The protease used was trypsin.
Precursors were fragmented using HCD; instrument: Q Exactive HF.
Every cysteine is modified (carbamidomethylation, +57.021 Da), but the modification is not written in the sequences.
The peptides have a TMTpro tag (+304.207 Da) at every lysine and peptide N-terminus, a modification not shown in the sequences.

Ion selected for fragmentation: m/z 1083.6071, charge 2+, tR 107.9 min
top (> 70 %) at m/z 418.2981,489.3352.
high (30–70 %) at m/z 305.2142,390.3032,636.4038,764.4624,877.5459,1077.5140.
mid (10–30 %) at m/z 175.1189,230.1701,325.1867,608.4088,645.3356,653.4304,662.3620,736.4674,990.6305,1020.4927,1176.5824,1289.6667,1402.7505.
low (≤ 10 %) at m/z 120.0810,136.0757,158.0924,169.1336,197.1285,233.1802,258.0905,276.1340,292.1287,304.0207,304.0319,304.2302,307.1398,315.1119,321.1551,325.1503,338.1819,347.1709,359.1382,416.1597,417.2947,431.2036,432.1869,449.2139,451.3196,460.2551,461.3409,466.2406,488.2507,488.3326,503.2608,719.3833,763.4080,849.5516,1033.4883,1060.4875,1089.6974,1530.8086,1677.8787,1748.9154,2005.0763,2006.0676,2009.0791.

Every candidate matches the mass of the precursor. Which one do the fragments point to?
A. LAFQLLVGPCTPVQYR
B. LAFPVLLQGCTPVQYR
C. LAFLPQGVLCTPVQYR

Best fit: A
Compare the matched b and y ions: 21 for A, 11 for B and 11 for C.

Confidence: 99%
Fragment annotation: 175.1189 y1; 338.1819 y2; 466.2406 y3; 662.3620 y5; 763.4080 y6; 1020.4927 y8; 1077.5140 y9; 1176.5824 y10; 1289.6667 y11; 645.3356 y11^2+; 1402.7505 y12; 1530.8086 y13; 1677.8787 y14; 1748.9154 y15; 418.2981 b1; 489.3352 b2; 636.4038 b3; 764.4624 b4; 877.5459 b5; 990.6305 b6; 1089.6974 b7; 158.0924 y1-NH3; 321.1551 y2-NH3; 449.2139 y3-NH3; 1060.4875 y9-NH3; 390.3032 a1; 461.3409 a2; 608.4088 a3; 736.4674 a4; 849.5516 a5; 169.1336 internal PV-CO; 197.1285 internal PV; 258.0905 internal PC; 276.1340 internal FQ; 292.1287 internal QY; 315.1119 internal GPC; 325.1867 internal PVQ; 347.1709 internal AFQ; 359.1382 internal PCT; 416.1597 internal GPCT; 460.2551 internal AFQL; 488.2507 internal PVQY; 120.0810 immonium F; 136.0757 immonium Y; 305.2142 cleaved tag